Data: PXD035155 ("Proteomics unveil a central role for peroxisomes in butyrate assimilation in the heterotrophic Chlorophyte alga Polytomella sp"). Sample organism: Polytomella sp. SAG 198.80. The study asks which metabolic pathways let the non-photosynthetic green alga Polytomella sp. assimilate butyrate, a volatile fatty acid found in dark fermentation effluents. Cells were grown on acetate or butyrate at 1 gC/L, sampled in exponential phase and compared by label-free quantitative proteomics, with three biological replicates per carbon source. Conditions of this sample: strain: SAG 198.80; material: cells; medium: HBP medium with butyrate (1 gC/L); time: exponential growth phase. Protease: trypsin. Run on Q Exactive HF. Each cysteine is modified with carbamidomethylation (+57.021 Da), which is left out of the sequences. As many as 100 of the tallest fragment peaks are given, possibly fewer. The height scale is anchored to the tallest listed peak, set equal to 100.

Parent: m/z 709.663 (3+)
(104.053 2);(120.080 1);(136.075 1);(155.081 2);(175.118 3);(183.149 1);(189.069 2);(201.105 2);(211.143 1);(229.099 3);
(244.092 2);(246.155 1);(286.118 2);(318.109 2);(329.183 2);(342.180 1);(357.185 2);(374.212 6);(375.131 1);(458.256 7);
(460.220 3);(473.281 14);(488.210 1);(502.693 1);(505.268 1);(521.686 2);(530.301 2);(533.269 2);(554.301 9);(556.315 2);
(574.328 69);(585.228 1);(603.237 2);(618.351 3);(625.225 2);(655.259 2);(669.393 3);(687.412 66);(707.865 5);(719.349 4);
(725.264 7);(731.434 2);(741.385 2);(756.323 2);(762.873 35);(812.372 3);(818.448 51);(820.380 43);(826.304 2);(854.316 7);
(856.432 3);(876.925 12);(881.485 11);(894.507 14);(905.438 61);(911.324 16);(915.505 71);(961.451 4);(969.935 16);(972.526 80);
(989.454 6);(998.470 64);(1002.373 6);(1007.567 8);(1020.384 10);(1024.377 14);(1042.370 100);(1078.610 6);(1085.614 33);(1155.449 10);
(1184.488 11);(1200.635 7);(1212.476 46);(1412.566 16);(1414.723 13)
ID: not identified